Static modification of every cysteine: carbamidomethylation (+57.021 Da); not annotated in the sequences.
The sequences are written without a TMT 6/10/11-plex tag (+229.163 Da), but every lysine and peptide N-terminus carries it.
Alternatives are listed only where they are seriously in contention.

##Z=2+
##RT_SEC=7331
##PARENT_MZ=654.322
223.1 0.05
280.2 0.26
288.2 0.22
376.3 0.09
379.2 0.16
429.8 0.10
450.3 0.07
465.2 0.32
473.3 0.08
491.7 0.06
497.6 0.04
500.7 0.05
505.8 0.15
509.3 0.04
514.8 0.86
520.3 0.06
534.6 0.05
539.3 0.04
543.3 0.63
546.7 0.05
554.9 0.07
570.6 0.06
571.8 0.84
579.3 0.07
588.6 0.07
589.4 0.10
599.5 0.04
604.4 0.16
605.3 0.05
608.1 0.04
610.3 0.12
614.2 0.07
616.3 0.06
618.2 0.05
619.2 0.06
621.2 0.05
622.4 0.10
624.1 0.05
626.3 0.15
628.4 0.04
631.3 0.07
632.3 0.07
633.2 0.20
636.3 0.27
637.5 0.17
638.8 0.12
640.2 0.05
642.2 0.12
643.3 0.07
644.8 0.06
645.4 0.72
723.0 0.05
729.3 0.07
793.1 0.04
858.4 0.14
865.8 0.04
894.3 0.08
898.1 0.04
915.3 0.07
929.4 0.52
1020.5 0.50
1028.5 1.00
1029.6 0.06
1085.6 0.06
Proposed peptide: QENQEAVGGF [almost certain]
Modifications: only the fixed ones
Matched intensity: 31%
Protein: Nipsnap homolog 1 (Nipsnap1, A0A8I6ALY8)
Position in protein: 242-251
Measured neutral mass: 1306.629 Da
Residues whose order the peaks leave open: Q1-Q4, G9-F10
Identified fragments: b_7+ = 1028.5 | precursor-H2O++ = 645.4 | b_6+ = 929.4 | y_3+ = 280.2 | y_4+ = 379.2 | b_5+ = 858.4 | y_6+ = 579.3 | y_5+ = 450.3 | b_4+ = 729.3 | b_8+ = 1085.6 | b_7+ 13C = 1029.6 | y_2+ = 223.1

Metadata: Organism(s): Rattus norvegicus. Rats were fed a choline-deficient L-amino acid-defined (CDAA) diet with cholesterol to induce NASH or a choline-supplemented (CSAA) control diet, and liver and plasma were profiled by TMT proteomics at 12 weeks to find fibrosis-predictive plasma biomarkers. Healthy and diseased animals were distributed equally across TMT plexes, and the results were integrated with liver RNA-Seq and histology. Recorded for this sample: strain: Han Wistar (RjHan:WI); time: 12 weeks on diet; diet: CDAA and CSAA animals mixed in one TMT plex. Protein digestion was performed with trypsin. Which instrument and fragmentation? Orbitrap Fusion Lumos and CID. MS2 resolution: low (0.5 m/z tolerance).